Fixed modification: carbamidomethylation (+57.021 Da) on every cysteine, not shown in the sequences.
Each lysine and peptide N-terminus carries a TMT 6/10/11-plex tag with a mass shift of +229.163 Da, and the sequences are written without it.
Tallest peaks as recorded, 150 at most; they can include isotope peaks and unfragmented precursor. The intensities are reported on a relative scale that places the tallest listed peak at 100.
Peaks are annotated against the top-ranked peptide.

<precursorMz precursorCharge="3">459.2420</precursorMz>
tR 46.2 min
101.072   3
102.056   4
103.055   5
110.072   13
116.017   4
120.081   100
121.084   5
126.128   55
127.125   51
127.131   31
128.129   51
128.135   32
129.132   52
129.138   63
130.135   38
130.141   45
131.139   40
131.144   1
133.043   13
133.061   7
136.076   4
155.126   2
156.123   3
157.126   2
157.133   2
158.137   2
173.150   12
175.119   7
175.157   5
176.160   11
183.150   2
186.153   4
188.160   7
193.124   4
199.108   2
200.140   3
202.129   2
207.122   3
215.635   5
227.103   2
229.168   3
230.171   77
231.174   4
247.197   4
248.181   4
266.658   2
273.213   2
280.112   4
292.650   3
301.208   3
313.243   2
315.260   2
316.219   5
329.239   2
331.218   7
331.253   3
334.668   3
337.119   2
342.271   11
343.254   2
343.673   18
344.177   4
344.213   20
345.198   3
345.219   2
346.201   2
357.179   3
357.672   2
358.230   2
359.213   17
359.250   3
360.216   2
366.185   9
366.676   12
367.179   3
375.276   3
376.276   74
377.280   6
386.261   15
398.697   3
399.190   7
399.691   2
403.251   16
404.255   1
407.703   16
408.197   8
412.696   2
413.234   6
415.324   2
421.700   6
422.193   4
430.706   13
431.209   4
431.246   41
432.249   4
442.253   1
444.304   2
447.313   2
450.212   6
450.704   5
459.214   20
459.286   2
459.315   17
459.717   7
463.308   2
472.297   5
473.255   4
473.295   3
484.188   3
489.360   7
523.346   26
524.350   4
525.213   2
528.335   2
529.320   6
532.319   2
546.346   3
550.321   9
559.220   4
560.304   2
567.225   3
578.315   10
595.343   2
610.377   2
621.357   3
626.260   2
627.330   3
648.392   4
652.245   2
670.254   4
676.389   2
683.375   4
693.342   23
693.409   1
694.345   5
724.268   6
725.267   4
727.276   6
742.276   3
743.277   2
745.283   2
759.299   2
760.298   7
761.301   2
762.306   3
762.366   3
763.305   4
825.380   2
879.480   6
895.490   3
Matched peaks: y1 +K (376.276), y2 +F (523.346), y3 +C (683.375), b1 +N (344.213), b2 +S (431.246), b3 +F (578.315), b4 +D (693.342), y1-NH3 (359.250), b2-H2O (413.234), b3-H2O (560.304), a1 (316.219), a2 (403.251), a3 (550.321), imm. F (120.081), imm. C(cam) (133.043), whole tag (230.171), reporter (126.128), reporter (127.125), reporter (127.131), reporter (128.129), reporter (128.135), reporter (129.132), reporter (129.138), reporter (130.135), reporter (130.141), reporter (131.139), reporter (131.144), imm. F 13C (121.084), whole tag 13C (231.174), b1 13C (345.219), y1 13C (377.280), a2 13C (404.255), b2 13C (432.249), y2 13C (524.350), b4 13C (694.345)
Plausible peptides:
1. NSFDCFK | 99%
PTMs: only the fixed ones | Formula: C56[13C]8H96N12[15N]2O17S | Explained intensity: 64% | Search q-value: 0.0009 | Order taken from the database: none

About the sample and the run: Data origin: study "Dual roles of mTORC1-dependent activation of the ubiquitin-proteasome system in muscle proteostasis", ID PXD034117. The sample is from Mus musculus. Recorded for this sample: material: skeletal muscle. Proteins were digested with trypsin. MS/MS acquired on Q Exactive HF.